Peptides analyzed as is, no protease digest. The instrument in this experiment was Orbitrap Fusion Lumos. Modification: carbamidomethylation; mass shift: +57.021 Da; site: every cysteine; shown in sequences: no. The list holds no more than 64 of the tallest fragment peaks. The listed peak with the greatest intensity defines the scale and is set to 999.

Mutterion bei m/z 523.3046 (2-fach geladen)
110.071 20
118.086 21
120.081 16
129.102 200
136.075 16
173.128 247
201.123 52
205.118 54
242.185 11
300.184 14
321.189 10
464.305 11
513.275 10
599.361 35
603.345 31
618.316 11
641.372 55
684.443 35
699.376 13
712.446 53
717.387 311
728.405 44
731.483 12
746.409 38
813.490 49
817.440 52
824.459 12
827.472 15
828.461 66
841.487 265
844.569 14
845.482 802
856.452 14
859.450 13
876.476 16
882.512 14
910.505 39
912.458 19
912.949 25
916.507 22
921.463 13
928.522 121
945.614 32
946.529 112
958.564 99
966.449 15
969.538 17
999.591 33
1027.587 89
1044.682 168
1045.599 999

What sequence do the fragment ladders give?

Taking the precursor at m/z 523.3046 with its charge of 2+, we get a neutral mass of 1044.595 Da.

Reading from the C-terminal end, the y series starts at water plus a proton (19.018):
y1 118.086: +99.068 = V
y2 205.118: +87.032 = S
y? 603.345: +398.227 = a stretch of undetermined residues
y? 717.387: +114.042 = N
y? 845.482: +128.095 = K
y? 958.564: +113.082 = L/I
From the last y ion to the intact peptide (MH+): 87.04 = S

The b-ion series, read from the N-terminus, with a start of 1.007 (one proton):
b2 201.123: +200.116 = a gap (could be L/I + S, or T + V, in either order)
b? 599.361: +398.238 = a stretch of undetermined residues
b? 712.446: +113.085 = L/I
b? 841.487: +129.041 = E
b? 928.522: +87.035 = S
From the last b ion to the whole peptide (MH+, less water): 99.07 = V

Across the two ladders, b 599.361 to the complement of y 603.345: 156.10 = R

Matched to SLKNRIESV, 1044.593 Da calc. Caveat: nothing in these steps tells L from I.

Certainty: 99%
Fragment ions: 118.086 is y1; 173.128 is a2; 201.123 is b2; 205.118 is y2; 242.185 is int LK; 300.184 is b5^2; 513.275 is int NRIE; 599.361 is b5; 603.345 is y5; 699.376 is y6-18; 712.446 is b6; 717.387 is y6; 813.490 is a7; 824.459 is b7-17; 827.472 is y7-18; 828.461 is y7-17; 841.487 is b7; 845.482 is y7; 910.505 is b8-18; 928.522 is b8; 958.564 is y8; 1045.599 is parent